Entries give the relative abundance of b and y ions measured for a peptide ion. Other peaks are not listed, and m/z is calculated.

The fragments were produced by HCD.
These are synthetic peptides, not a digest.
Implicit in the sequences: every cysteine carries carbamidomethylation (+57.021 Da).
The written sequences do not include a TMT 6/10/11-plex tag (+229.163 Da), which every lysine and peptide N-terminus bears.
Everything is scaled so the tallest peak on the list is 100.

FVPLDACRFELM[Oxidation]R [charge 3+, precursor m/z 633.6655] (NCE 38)
175.119 40 y1+
377.239 49 b1+
435.238 4 y3+
476.307 100 b2+
549.763 24 y8++
564.281 3 y4+
573.360 3 b3+
594.823 9 b8++
668.358 3 b9++
686.444 7 b4+
711.349 3 y5+
712.345 4 y11++
732.879 31 b10++
789.421 15 b11++
801.471 47 b5+
862.939 1 b12++
872.508 7 b6+

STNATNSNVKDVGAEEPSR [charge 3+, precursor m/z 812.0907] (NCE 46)
175.119 61 y1+
262.151 3 y2+
317.202 33 b1+
359.204 100 y3+
418.250 22 b2+
488.246 29 y4+
532.293 42 b3+
603.330 31 b4+
617.289 6 y5+
688.326 4 y6+
704.378 15 b5+
745.348 15 y7+
795.928 9 b11++
818.421 13 b6+
844.416 49 y8+
905.453 5 b7+
959.443 11 y9+
1019.496 10 b8+

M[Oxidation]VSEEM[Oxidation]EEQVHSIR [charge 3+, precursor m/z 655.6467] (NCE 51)
175.119 100 y1+
256.651 14 y4++
288.203 19 y2+
375.235 62 y3+
377.206 56 b1+
476.274 29 b2+
512.294 58 y4+
563.306 19 b3+
611.362 27 y5+
692.349 29 b4+
739.421 20 y6+
821.391 19 b5+
868.464 11 y7+
997.506 5 y8+